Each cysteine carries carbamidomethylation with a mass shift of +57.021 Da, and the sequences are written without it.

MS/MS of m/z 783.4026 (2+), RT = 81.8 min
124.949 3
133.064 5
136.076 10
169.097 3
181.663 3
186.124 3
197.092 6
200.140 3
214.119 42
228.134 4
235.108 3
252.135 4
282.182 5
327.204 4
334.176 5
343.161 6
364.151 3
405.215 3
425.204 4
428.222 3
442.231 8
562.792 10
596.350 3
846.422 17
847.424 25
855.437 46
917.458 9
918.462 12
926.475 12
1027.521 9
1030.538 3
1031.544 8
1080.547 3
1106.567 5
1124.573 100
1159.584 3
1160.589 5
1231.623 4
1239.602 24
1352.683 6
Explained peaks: [(855.437, "y7"), (428.222, "y7^2"), (926.475, "y8 +A"), (1027.521, "y9 +T"), (1124.573, "y10 +P"), (562.792, "y10^2"), (1239.602, "y11 +D"), (1352.683, "y12 +I"), (214.119, "b2 +VN"), (327.204, "b3 +I"), (442.231, "b4 +D"), (1106.567, "y10-18"), (197.092, "b2-17"), (425.204, "b4-17"), (186.124, "a2"), (169.097, "internal-AP"), (200.140, "internal-NI-28"), (228.134, "internal-NI"), (343.161, "internal-NID"), (136.076, "Y immonium")]
Interpretation: VNIDPTAPTFATYR
Conf.: 90%
Molecular formula: C71H108N18O22 | Precursor error: +1.3 ppm | Protein match: Conserved protein (Rv2683, I6X540) | Observed mass: 1564.791 Da
Further peaks fit a co-eluting peptide: GIYAELAPSDASELK, charge 2, m/z 782.40; its peaks: b3 334.176, b4 405.215, y8 846.422, y9 917.458, y10 1030.538, y11 1159.584

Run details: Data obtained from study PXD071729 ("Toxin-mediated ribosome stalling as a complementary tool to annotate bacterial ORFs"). The material is from Mycobacterium tuberculosis H37Rv. Digestion enzyme: trypsin. Recorded on Orbitrap Eclipse.